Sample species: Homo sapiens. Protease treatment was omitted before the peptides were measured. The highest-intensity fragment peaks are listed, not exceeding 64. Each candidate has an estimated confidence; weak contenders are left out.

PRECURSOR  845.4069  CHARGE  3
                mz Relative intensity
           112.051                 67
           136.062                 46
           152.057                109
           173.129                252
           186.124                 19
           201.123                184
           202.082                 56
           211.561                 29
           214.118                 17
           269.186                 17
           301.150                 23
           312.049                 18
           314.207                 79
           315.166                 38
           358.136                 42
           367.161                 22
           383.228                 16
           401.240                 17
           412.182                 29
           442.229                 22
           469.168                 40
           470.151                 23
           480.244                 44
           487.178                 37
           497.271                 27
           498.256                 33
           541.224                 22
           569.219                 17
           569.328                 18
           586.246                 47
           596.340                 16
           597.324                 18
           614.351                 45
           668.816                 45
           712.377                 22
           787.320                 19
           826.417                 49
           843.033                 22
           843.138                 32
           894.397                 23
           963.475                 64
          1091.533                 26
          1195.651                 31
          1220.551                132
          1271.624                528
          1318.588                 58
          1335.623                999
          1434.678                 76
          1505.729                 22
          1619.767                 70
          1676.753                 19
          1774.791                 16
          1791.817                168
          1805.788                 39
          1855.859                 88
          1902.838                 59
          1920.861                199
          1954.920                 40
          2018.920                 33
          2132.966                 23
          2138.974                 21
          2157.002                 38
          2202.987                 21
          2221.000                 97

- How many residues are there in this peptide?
  It has 23 residues.

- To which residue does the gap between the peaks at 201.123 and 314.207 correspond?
  gap=113.084; residue=leucine or isoleucine (L/I); residue mass=113.084

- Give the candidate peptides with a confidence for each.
  1. SLLSNVEGDNAVPM[+15.9949]QHNNRPTQP: 99%

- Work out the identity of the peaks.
  442.229  y4+
712.377  y6+
826.417  y7+
963.475  y8+
1091.533  y9+
1335.623  y11+
1434.678  y12+
1505.729  y13+
1619.767  y14+
1791.817  y16+
1920.861  y17+
2221.000  y20+
201.123  b2+
314.207  b3+
401.240  b4+
614.351  b6+
1220.551  y10-H2O+
1271.624  y11-CH4SO+
1318.588  y11-NH3+
1774.791  y16-NH3+
1902.838  y17-H2O+
2157.002  y20-CH4SO+
2202.987  y20-H2O+
383.228  b4-H2O+
497.271  b5-H2O+
498.256  b5-NH3+
596.340  b6-H2O+
597.324  b6-NH3+
173.129  a2+
186.124  internal NV-CO
202.082  internal SN
214.118  internal NV
301.150  internal SNV
315.166  internal LSN
358.136  internal GDNA

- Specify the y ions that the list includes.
  y4, y6, y7, y8, y9, y11, y12, y13, y14, y16, y17 and y20.

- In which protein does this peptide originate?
  Carbonic anhydrase 1 (CA1, P00915), residues 229 to 251.